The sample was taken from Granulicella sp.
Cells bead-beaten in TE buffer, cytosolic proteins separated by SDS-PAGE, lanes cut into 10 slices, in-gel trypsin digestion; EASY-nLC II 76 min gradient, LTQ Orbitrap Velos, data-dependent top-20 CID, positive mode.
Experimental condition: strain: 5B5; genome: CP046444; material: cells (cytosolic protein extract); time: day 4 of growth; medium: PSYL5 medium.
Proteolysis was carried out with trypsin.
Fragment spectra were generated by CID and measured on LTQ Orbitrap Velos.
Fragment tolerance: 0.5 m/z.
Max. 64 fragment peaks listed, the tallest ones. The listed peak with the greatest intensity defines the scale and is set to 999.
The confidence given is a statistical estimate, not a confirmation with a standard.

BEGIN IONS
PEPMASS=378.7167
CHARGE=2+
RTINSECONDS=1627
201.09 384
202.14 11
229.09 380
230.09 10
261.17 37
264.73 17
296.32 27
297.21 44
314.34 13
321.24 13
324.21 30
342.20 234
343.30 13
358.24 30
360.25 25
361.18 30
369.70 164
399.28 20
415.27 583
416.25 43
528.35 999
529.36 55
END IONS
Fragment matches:
261.17,y3 +GGK
358.24,y4 +P
415.27,y5 +G
528.35,y6 +I
229.09,b2 +DL
342.20,b3 +I
399.28,b4 +G
324.21,b3-H2O
201.09,a2
369.70,p-H2O(2+)
416.25,y5 M+1
529.36,y6 M+1
Rank 1: DLIGPGGK - very high, 99%
PTMs: none
Intensity explained: 94%
Observed mass: 755.419 Da